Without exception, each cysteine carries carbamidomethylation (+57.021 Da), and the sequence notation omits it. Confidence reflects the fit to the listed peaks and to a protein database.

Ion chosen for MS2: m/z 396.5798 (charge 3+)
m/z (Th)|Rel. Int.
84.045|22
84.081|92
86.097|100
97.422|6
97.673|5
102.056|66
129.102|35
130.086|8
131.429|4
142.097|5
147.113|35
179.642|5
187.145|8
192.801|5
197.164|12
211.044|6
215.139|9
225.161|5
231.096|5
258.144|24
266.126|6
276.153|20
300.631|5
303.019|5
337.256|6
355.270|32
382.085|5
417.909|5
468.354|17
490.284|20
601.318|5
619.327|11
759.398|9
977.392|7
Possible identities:
* KLILTETLEK (0.99)
PTMs: none
Elemental formula: C54H98N12O17
Monoisotopic mass: 1186.7173 Da
Measured neutral mass: 1186.718 Da
Explained peaks:
m/z 86.097: imm L/I
m/z 84.081: imm K-NH3
m/z 102.056: imm E
m/z 129.102: y1-H2O
m/z 147.113: y1
m/z 355.270: b3
m/z 258.144: y2-H2O
m/z 84.045: imm E-H2O
m/z 276.153: y2
m/z 490.284: y4
m/z 468.354: b4
m/z 619.327: y5
m/z 215.139: int(LT)
m/z 187.145: int(LT-CO)
m/z 130.086: y1-NH3
m/z 337.256: b3-H2O
m/z 601.318: y5-H2O
m/z 225.161: b2-NH3
m/z 231.096: int(TE)

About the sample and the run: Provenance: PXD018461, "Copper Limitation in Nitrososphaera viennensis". Organism(s): Nitrososphaera viennensis EN76. Sample details: strain: EN76; material: cells; treatment: copper limitation (TETA chelator); time: 13 days; extract: TRIzol protein extract. The protein sample was treated with trypsin for digestion. The instrument used was Q Exactive Plus. Charge deconvolution was applied to those fragments whose charge was readable.